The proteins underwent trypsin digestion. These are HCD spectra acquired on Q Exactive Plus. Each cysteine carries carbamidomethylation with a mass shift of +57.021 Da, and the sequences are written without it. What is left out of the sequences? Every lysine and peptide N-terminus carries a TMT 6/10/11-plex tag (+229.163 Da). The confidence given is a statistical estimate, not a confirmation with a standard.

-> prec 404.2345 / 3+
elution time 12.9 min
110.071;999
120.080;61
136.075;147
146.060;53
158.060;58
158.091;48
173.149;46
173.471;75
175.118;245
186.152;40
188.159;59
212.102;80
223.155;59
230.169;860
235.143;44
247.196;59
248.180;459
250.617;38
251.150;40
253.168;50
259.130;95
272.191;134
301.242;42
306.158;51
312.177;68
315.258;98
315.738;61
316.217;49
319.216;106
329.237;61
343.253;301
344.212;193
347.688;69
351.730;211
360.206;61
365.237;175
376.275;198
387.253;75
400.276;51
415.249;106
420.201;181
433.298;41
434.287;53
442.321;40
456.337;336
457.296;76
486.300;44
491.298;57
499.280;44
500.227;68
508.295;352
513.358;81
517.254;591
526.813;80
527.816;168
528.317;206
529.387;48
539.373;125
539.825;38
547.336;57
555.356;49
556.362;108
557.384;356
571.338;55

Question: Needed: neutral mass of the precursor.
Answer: 1209.682 Da, obtained as 3 × (m/z − 1.00728).

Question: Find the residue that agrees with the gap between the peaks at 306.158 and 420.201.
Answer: A residue mass of 114.043, that of asparagine (N), matches the observed gap of 114.043.

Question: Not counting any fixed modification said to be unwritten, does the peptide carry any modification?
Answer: None to report.

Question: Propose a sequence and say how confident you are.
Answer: ILTHPNMR [near certain]

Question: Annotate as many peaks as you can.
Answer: 110.071 -> H immonium; 158.091 -> y1-NH3; 175.118 -> y1; 212.102 -> PN internal; 230.169 -> whole tag; 250.617 -> y4-NH3²⁺; 259.130 -> y4²⁺; 306.158 -> y2; 315.258 -> a1; 343.253 -> b1; 420.201 -> y3; 456.337 -> b2; 500.227 -> y4-NH3; 517.254 -> y4; 529.387 -> a3; 539.373 -> b3-H2O; 557.384 -> b3

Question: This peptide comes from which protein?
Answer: Fructose-1,6-bisphosphatase (CTHT_0042460, G0SAJ0, Chaetomium thermophilum), residues 205 to 212.